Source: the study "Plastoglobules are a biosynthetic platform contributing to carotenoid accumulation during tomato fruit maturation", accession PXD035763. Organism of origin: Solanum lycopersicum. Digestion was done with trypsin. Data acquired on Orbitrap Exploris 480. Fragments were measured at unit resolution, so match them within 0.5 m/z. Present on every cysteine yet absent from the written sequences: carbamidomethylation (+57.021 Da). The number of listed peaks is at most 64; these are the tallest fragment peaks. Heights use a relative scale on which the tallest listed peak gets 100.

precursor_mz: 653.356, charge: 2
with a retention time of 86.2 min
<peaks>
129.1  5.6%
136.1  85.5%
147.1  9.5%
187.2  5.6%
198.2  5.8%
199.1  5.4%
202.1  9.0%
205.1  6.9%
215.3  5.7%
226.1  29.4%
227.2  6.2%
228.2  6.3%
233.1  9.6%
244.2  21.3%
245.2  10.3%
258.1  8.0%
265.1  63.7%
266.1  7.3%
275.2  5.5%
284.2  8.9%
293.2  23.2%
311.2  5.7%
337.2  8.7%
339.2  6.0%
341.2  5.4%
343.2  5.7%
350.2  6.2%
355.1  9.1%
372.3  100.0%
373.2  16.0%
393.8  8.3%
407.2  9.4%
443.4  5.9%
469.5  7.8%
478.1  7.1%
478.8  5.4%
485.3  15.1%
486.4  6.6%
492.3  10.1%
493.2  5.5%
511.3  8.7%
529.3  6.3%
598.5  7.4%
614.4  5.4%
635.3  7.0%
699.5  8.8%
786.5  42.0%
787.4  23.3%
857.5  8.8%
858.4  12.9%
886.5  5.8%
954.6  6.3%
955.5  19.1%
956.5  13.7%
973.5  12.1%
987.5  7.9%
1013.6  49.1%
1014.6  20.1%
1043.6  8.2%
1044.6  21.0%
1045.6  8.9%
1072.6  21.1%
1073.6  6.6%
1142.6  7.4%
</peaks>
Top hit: YEGGISTLLPQK
Conf.: 99%
Other candidates: n/a
Modifications: none
Elemental formula: C59H96N14O19
Calculated mass: 1304.6976 Da
Share of listed intensity explained: 48%
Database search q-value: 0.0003
From protein: Oleosin (LOC101259407, A0A3Q7J4T9)
Taxon: Solanum lycopersicum
Assignments: 147.1: y1, 275.2: y2, 372.3: y3, 485.3: y4, 598.5: y5, 699.5: y6, 786.5: y7, 393.8: y7(2+), 1013.6: y10, 293.2: b2, 350.2: b3, 407.2: b4, 129.1: y1-18, 258.1: y2-17, 265.1: a2, 492.3: a5, 373.2: y3 M+1, 486.4: y4 M+1, 787.4: y7 M+1, 1014.6: y10 M+1